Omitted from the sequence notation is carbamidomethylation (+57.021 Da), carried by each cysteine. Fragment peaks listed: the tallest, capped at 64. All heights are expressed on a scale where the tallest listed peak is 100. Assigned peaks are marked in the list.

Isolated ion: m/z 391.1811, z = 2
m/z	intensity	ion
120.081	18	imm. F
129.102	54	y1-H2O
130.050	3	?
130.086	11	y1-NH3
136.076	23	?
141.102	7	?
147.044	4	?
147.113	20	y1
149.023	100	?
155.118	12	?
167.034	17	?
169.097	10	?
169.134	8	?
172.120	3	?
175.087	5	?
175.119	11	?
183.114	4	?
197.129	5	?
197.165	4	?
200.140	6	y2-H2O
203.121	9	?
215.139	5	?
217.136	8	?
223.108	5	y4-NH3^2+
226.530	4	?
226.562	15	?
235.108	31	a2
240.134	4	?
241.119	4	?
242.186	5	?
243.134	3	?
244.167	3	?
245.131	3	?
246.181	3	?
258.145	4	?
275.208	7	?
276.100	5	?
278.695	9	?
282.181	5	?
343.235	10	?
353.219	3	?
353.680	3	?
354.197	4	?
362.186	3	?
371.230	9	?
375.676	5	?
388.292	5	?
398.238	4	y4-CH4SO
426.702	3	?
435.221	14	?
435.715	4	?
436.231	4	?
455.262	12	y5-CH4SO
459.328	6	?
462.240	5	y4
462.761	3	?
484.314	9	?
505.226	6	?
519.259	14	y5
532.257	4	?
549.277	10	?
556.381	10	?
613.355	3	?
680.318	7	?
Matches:
1. DFGPM[+15.9949]AK: 95%
Chemical formula: C34H52N8O11S
Theoretical neutral mass: 780.3476 Da
Precursor mass error: +0.0 ppm
Matched intensity: 29%
Bond coverage: 3 of 6
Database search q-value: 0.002
Organism: Fervidobacterium changbaicum
Residues the ladder does not order: D1-F2, P4-A6
Another precursor seems to contribute: KEILEPALKK, 3+, precursor 390.25. Ions: b2 258.145, y2 275.208, b3 371.230, y3 388.292, y4 459.328, b4 484.314, y5 556.381, b5 613.355

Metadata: Derived from Fervidobacterium changbaicum. Bead-beating protein extraction, short SDS-PAGE migration, single band excision, cysteine alkylation, trypsin digestion; Exploris 480 data-dependent acquisition, label-free spectral counting. Conditions of this sample: strain: CBS-1; genome: CP026721. Digest: trypsin. The experiment used Orbitrap Exploris 480 as its mass spectrometer.